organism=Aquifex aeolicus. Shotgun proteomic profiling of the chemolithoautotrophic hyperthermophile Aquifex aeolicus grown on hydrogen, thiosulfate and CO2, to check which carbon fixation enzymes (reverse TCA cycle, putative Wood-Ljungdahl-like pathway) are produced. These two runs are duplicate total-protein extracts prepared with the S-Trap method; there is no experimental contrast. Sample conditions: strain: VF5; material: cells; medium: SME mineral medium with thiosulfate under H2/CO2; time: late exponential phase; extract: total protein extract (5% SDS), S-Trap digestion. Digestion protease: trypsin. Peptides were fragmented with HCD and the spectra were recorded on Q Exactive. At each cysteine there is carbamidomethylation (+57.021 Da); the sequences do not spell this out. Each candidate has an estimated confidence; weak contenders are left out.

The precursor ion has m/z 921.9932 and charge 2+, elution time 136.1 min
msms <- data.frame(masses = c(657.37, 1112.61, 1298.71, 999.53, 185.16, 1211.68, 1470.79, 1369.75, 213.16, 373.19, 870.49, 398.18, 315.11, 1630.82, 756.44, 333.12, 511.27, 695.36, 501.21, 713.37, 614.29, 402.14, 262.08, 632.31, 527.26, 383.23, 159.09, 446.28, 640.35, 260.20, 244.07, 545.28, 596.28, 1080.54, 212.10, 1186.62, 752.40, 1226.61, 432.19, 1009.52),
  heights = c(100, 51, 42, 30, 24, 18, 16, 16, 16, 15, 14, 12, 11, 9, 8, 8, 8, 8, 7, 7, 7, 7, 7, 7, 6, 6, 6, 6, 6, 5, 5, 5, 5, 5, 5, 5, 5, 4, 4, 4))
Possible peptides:
1) VICTASVIENVPNWLK (prob. 0.99)
Modifications: only the fixed ones
Formula: C83H135N21O24S
Source protein: Ribonuclease PH (rph, O67069)
Organism: Aquifex aeolicus
Residues the ladder does not order: V1-I2, P12-N13, L15-K16
Fragment assignments: W immonium at 159.09, a2 at 185.16, PN internal at 212.10, b2 at 213.16, CT-H2O internal at 244.07, y2 at 260.20, CT internal at 262.08, CTA-H2O internal at 315.11, CTA internal at 333.12, b3 at 373.19, PNW internal at 398.18, y3 at 446.28, PNWL internal at 511.27, b5-H2O at 527.26, b5 at 545.28, b6-H2O at 614.29, b6 at 632.31, y5-NH3 at 640.35, y5 at 657.37, b7-H2O at 713.37, y6 at 756.44, y7 at 870.49, y8 at 999.53, y9 at 1112.61, b11 at 1186.62, y10 at 1211.68, y11 at 1298.71, y12 at 1369.75, y13 at 1470.79, y14 at 1630.82